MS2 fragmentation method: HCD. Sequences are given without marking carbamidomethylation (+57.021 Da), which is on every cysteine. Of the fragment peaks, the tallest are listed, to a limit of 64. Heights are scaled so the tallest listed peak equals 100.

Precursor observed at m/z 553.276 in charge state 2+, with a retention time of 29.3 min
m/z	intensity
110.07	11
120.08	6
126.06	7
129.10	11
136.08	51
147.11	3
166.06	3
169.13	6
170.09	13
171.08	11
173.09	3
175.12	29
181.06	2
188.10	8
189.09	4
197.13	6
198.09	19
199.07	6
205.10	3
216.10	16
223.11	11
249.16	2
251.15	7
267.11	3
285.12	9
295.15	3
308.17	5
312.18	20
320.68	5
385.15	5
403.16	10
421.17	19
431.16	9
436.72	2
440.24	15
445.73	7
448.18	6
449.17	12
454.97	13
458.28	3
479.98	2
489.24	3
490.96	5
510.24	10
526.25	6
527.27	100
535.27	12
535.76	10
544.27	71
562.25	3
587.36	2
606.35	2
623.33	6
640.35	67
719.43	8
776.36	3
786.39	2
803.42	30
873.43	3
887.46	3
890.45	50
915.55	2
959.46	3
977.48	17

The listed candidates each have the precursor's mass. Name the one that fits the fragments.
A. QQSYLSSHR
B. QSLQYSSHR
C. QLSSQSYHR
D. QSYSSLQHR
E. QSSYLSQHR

(E)

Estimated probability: 99%
Peaks accounted for:
m/z 110.07: imm H
m/z 136.08: imm Y
m/z 175.12: y1
m/z 188.10: a2
m/z 198.09: b2-H2O
m/z 199.07: b2-NH3
m/z 216.10: b2
m/z 285.12: b3-H2O
m/z 295.15: y2-NH3
m/z 312.18: y2
m/z 320.68: y5^2
m/z 436.72: y7-H2O^2
m/z 440.24: y3
m/z 445.73: y7^2
m/z 448.18: b4-H2O
m/z 449.17: b4-NH3
m/z 489.24: y8^2
m/z 510.24: y4-NH3
m/z 527.27: y4
m/z 544.27: precursor-H2O^2
m/z 562.25: b5-NH3
m/z 623.33: y5-NH3
m/z 640.35: y5
m/z 776.36: b7-H2O
m/z 786.39: y6-NH3
m/z 803.42: y6
m/z 873.43: y7-NH3
m/z 890.45: y7
m/z 959.46: y8-H2O
m/z 977.48: y8